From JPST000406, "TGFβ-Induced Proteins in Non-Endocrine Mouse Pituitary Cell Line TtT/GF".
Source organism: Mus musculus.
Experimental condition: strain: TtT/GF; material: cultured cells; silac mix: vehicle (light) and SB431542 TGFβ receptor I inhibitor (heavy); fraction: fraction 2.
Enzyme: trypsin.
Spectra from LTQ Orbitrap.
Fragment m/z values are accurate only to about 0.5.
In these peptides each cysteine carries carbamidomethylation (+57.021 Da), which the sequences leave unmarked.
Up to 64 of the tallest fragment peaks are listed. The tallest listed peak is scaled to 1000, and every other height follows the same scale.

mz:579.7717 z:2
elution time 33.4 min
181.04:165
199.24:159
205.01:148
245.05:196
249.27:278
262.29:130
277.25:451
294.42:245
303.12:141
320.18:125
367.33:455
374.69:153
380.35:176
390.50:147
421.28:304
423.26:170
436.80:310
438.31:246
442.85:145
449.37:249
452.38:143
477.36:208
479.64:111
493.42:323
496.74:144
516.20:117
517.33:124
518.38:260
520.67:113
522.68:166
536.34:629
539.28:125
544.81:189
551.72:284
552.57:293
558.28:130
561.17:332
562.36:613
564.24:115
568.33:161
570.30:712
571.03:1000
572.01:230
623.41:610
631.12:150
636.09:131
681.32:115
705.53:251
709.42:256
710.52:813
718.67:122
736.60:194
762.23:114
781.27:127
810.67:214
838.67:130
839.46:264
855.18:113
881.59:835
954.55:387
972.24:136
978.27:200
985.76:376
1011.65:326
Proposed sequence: FGDESAEEIR(+6.02), 0.99
Modifications: a heavy SILAC label on R10
Elemental formula: C42[13C]6H73N13O20
Error: -0.7 ppm
Intensity explained: 35%
Cleavages seen: 8 of 9
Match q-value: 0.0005
Protein's organism: Mus musculus
Neutral mass: 1157.529 Da
What each peak is: y2 (294.42); y3 (423.26); y4 (552.57); y5 (623.41); y6 (710.52); y7 (839.46); y8 (954.55); y9 (1011.65); b3 (320.18); b4 (449.37); b5 (536.34); b7 (736.60); b5-H2O (518.38); a4 (421.28); parent-H2O²⁺ (571.03)